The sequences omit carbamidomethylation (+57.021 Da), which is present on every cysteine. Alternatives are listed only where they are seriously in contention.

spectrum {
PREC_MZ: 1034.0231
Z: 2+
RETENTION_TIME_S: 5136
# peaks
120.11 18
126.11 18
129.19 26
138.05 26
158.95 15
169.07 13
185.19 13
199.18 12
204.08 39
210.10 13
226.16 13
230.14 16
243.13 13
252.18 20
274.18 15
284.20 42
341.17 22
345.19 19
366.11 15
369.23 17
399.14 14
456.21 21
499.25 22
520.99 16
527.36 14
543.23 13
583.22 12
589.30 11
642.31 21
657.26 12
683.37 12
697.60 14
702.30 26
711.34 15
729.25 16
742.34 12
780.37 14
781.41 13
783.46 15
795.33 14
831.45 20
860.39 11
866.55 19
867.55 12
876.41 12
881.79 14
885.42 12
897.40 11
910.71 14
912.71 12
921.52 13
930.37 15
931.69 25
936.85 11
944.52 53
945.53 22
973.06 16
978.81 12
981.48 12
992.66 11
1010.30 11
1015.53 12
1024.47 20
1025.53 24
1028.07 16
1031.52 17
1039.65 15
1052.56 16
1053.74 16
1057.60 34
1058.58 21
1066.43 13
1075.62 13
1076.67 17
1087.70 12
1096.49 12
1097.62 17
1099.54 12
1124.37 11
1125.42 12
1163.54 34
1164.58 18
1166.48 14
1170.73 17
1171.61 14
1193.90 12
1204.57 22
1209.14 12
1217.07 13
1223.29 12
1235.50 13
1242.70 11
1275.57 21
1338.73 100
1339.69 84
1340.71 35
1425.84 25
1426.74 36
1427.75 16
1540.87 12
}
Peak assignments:
- 274.18: y2 +VR
- 345.19: y3 +A
- 589.30: y5 +ED
- 702.30: y6 +L
- 831.45: y7 +E
- 944.52: y8 +L
- 1057.60: y9 +I
- 1170.73: y10 +L
- 1338.73: y12 +PA
- 1425.84: y13 +S
- 1540.87: y14 +D
- 912.71: y16++ +PW
- 341.17: b4
- 527.36: b5 +W
- 642.31: b6 +D
- 729.25: b7 +S
- 897.40: b9 +PA
- 169.07: b2-H2O
- 226.16: b3-H2O
- 711.34: b7-H2O
- 499.25: a5
- 945.53: y8 isotope
- 1058.58: y9 isotope
- 1171.61: y10 isotope
- 1339.69: y12 isotope
What it could be:
1. ADGPWDSPALILELEDAVR (0.99)
Theoretical neutral mass: 2066.0320 Da | Intensity explained: 34% | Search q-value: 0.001 | Source protein: Neuronal pentraxin receptor (NPTXR, O95502) | Protein positions: 180-198 | Species: Homo sapiens

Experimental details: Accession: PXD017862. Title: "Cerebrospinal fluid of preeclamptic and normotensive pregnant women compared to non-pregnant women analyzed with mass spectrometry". organism=Homo sapiens. The sample: material: cerebrospinal fluid; clinical group: non-pregnant. The digestion used trypsin. Instrument: Orbitrap Fusion Lumos, HCD. Fragment masses are of low resolution, good to about 0.5 m/z.